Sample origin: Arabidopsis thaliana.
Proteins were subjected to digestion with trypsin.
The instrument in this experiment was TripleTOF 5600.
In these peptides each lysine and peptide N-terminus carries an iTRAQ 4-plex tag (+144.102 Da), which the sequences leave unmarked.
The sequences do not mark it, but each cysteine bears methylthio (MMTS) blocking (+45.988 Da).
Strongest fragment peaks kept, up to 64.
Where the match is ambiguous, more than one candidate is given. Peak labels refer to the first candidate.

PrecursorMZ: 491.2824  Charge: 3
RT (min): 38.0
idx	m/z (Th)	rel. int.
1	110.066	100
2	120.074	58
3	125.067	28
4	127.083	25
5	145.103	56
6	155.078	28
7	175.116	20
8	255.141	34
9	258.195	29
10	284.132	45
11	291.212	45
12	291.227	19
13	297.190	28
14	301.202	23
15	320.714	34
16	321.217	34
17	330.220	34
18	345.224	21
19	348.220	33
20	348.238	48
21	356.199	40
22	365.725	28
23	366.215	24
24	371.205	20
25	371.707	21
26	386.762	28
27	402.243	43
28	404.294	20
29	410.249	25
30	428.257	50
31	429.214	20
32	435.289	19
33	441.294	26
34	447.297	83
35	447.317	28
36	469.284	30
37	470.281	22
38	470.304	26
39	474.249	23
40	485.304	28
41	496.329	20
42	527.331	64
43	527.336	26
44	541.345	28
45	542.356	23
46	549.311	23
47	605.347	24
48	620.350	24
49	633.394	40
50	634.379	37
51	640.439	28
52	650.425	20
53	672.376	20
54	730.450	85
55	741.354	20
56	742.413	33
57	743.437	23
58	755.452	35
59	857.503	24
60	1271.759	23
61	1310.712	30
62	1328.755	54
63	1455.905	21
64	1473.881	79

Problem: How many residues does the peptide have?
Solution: The peptide is 10 residues long.

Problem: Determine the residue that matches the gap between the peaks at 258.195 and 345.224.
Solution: Spacing 87.029 -> serine (S), residue mass 87.032.

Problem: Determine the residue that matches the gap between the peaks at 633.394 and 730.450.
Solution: The interval measures 97.056 and matches proline (P), residue mass 97.053.

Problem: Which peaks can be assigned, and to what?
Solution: {"y1": 291.212, "y2": 348.238, "y3": 447.297, "y4": 633.394, "y5": 730.450, "y5++": 365.725, "b1": 258.195, "b2": 345.224, "b4": 605.347, "b5": 742.413, "b5++": 371.707, "b3-H2O": 474.249}

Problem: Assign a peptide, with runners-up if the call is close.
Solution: LSM(+15.99)IHPWVGK (confidence 0.99)

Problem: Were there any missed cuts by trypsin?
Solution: It has none.

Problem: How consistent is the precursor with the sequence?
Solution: That is an error of -0.5 ppm, since the calculated m/z is 491.2826.

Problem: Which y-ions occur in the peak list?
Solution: y1, y2, y3, y4 and y5.